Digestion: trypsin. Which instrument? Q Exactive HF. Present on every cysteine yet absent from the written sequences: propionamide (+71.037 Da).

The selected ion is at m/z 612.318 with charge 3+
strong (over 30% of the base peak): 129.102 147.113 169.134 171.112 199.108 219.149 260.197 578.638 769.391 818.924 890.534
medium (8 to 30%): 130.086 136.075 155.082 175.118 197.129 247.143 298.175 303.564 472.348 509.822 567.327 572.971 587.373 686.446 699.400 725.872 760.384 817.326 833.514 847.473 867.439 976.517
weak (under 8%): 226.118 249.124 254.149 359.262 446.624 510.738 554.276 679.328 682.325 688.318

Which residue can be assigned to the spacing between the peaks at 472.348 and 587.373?
The distance between the peaks is 115.025, which fits the residue mass of aspartate (D), 115.027.

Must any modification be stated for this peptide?
No, nothing to report.

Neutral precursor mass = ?
The neutral mass is 1833.932 Da, from (m/z − 1.00728) × 3.

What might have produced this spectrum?
TPVSSDDDKGFVDLVIK
Confidence: 99%

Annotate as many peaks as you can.
y1-H2O at 129.102 | y1-NH3 at 130.086 | y1 at 147.113 | internal PV-CO at 169.134 | a2 at 171.112 | internal PV at 197.129 | b2 at 199.108 | internal FV-CO at 219.149 | internal FV at 247.143 | y2 at 260.197 | b3 at 298.175 | y3 at 359.262 | y4 at 472.348 | y9++ at 509.822 | y10++ at 567.327 | y16+++ at 578.638 | y5 at 587.373 | y6 at 686.446 | y13++ at 725.872 | y14-H2O++ at 760.384 | y14++ at 769.391 | b8 at 817.326 | y15++ at 818.924 | y7 at 833.514 | y16++ at 867.439 | y8 at 890.534